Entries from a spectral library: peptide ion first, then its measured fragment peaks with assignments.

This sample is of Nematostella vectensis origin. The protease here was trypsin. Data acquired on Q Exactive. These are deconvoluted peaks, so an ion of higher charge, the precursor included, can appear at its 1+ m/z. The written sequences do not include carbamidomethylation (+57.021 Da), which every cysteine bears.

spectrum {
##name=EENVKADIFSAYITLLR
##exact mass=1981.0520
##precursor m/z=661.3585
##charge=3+
137.079: 3,
143.119: 3,
147.113: 12,
157.134: 3,
158.093: 3 "y1-17",
159.092: 12,
171.077: 15,
173.129: 3,
175.119: 35 "y1",
183.113: 3,
184.107: 3,
185.129: 3,
185.164: 7,
186.124: 3 "int NV-28",
187.144: 8 "int IT-28",
199.181: 3,
201.123: 11 "int DI-28",
207.112: 9 "int FS-28",
209.092: 6,
214.118: 4 "int NV",
215.139: 10 "int IT",
217.097: 10 "int FS-18",
219.080: 19,
226.119: 13,
228.134: 9,
229.118: 6 "int DI",
233.165: 3,
235.107: 6 "int FS",
241.082: 4 "b2-18",
243.133: 3,
244.129: 3,
247.075: 10,
249.159: 16,
258.096: 17,
271.176: 6 "y2-17",
275.126: 23,
288.204: 11 "y2",
297.157: 12,
301.117: 4,
315.167: 14 "int KAD",
355.124: 14 "b3-18",
362.101: 14,
373.136: 6 "b3",
388.155: 6,
400.193: 10,
401.288: 14 "y3",
426.197: 13,
428.250: 14 "int KADI",
454.194: 8 "b4-18",
475.287: 3,
492.295: 16,
502.335: 100 "y4",
548.785: 6,
558.273: 3 "b10-18(2+)",
563.330: 21,
567.277: 4 "b10(2+)",
575.329: 32 "y15(3+)",
610.311: 3,
613.296: 3,
615.420: 90 "y5",
627.826: 6,
633.303: 7,
641.362: 3,
644.338: 7,
676.417: 56,
683.353: 4,
733.388: 3,
744.387: 3,
747.377: 7,
768.354: 17 "b7-18",
775.485: 12,
778.482: 91 "y6",
786.366: 15 "b7",
796.376: 8,
828.430: 16,
846.441: 3,
849.520: 42 "y7",
881.430: 13 "b8-18",
882.447: 5,
889.523: 25,
899.442: 14 "b8",
900.465: 3,
912.404: 3,
936.553: 56 "y8",
960.555: 9,
968.445: 12,
985.513: 3,
1046.597: 14,
1075.599: 17,
1083.612: 7 "y9",
1183.665: 20,
1204.588: 10 "b11",
1338.673: 7,
1383.678: 5,
1468.771: 8,
1485.744: 6,
1542.770: 53,
1665.895: 19,
1668.834: 6,
1736.913: 6
}
Certainty: 0.99

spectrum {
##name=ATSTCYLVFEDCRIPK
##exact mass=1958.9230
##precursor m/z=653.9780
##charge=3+
136.076: 31 "Imm-Y",
143.081: 2,
145.097: 17 "a2",
147.112: 6 "y1",
155.081: 9 "b2-18",
159.077: 32,
159.090: 4,
161.093: 2,
171.076: 5,
171.113: 2,
173.092: 15 "b2",
175.119: 15,
185.092: 5,
185.164: 2,
189.087: 2,
197.092: 2,
197.128: 2,
201.124: 2,
212.103: 5,
215.139: 2,
228.134: 2,
230.113: 21,
233.165: 2,
235.106: 2,
242.115: 4 "b3-18",
244.165: 18 "y2",
245.114: 3,
277.155: 2,
283.144: 10,
288.203: 2,
296.106: 5,
304.095: 7,
311.139: 5,
324.101: 5,
326.171: 2,
331.105: 2,
337.190: 2 "y5(2+)",
365.181: 7,
412.293: 2,
421.169: 2,
437.185: 6 "int CYL",
450.281: 2,
518.264: 2,
532.764: 5 "y8(2+)",
541.247: 2,
549.350: 9,
590.948: 2,
607.276: 2,
618.303: 2,
620.346: 3,
635.310: 2,
636.314: 5,
644.311: 9,
644.824: 9,
647.999: 8,
648.322: 5,
648.668: 2,
661.408: 15,
673.383: 12 "y5",
683.419: 3,
700.852: 2,
720.374: 11 "y11(2+)",
721.398: 18,
737.321: 8,
767.874: 2,
774.386: 2,
788.408: 8 "y6",
801.390: 3,
816.910: 4,
817.426: 2,
821.365: 2,
834.480: 6,
835.442: 17,
864.424: 5,
865.960: 2,
866.356: 10,
889.489: 11,
900.447: 2,
917.448: 11 "y7",
947.466: 2,
963.524: 5,
964.487: 7,
965.478: 10,
1020.536: 2,
1022.463: 8,
1035.515: 13,
1064.518: 36 "y8",
1114.630: 8,
1149.574: 5,
1163.588: 26 "y9",
1230.594: 6,
1247.615: 33,
1276.666: 27 "y10",
1304.637: 100,
1417.728: 28,
1564.798: 20,
1599.755: 23 "y12",
1700.819: 12 "y13",
1787.845: 40 "y14",
1888.878: 3 "y15"
}
Certainty: 0.90

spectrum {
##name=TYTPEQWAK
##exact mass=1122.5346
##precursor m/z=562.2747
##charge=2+
84.045: 13 "Imm-E-18",
84.081: 25 "Imm-K-17",
86.097: 24,
91.814: 1,
101.071: 11 "Imm-Q",
110.072: 3,
111.002: 1,
120.081: 5,
129.066: 1,
129.102: 33 "y1-18",
130.086: 15 "y1-17",
136.076: 19 "Imm-Y",
143.081: 1,
147.113: 26 "y1",
151.762: 1,
159.092: 1 "Imm-W",
171.076: 1,
171.113: 2 "int TP-28",
175.119: 2,
181.097: 2 "int TP-18",
186.123: 4,
187.144: 16,
189.087: 2,
192.102: 2,
193.097: 6,
197.128: 1,
199.109: 2 "int TP",
202.084: 1,
207.111: 2,
215.139: 5,
217.081: 9,
218.150: 11 "y2",
222.819: 1,
227.102: 2 "int PE",
237.123: 100 "a2",
243.133: 2,
244.165: 8,
265.118: 42 "b2",
279.099: 2,
310.138: 1,
316.149: 2,
320.161: 3,
322.138: 2,
330.165: 2,
355.160: 10 "int PEQ",
359.161: 1,
366.165: 7 "b3",
404.229: 8 "y3",
430.219: 8 "y7(2+)",
456.211: 2 "int TPEQ",
482.235: 6,
508.784: 2,
515.268: 2,
532.288: 8 "y4",
539.314: 2,
541.237: 2 "int PEQW",
549.829: 2,
553.272: 5 "precursor-18(2+)",
557.286: 8,
612.275: 5 "int PEQWA",
633.321: 1,
656.875: 2,
661.326: 2 "y5",
665.304: 11,
703.391: 2,
704.358: 3,
709.372: 2,
717.392: 5,
726.393: 6,
736.348: 2,
758.383: 70 "y6",
796.379: 2,
807.380: 2,
815.401: 2,
816.416: 2,
841.423: 15 "y7-18",
859.428: 26 "y7",
911.405: 9,
920.489: 12,
1033.578: 9,
1232.620: 4,
1249.651: 13,
1362.735: 9
}
Certainty: 0.99

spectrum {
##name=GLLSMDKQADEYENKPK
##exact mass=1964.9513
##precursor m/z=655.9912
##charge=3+
136.075: 4 "Imm-Y",
143.118: 45 "a2",
147.113: 5 "y1",
157.268: 2,
169.097: 3,
169.134: 3,
171.113: 29 "b2",
173.129: 3 "int LS-28",
175.119: 2,
178.053: 2,
183.903: 2,
184.915: 2,
199.182: 3,
201.124: 15 "int LS",
209.129: 2,
215.140: 3,
226.119: 10,
226.155: 11 "y2-18",
226.783: 2,
228.100: 2,
239.175: 4,
242.149: 2,
243.146: 3 "int NK",
244.129: 6 "int DK",
244.166: 72 "y2",
253.152: 6,
282.181: 4,
284.197: 5 "b3",
299.135: 40,
300.808: 2,
334.105: 2 "int SMD",
369.213: 3,
371.226: 2 "b4",
372.262: 3 "y3",
381.225: 2,
389.707: 2 "y6(2+)",
412.220: 10,
426.203: 2,
436.754: 3,
486.304: 13 "y4",
490.489: 2,
525.339: 23,
532.582: 3,
572.266: 3,
599.294: 4 "b6-18",
599.955: 5,
612.371: 31,
615.344: 3 "y5",
636.318: 6,
638.356: 8,
647.333: 3,
711.354: 3,
761.879: 5,
778.413: 3 "y6",
789.859: 4 "y13-17(2+)",
856.430: 3 "b8-17",
862.289: 2,
889.427: 14,
889.914: 3 "y15-17(2+)",
898.434: 23 "y15(2+)",
907.449: 9 "y7",
908.465: 4,
962.516: 3,
1022.474: 4 "y8",
1024.541: 4,
1083.519: 3,
1093.512: 11 "y9",
1182.529: 3,
1221.570: 5 "y10",
1222.532: 3,
1349.672: 8 "y11",
1464.693: 9 "y12",
1595.736: 20 "y13",
1665.748: 14 "y14-17",
1682.764: 100 "y14",
1796.844: 38
}
Certainty: 0.99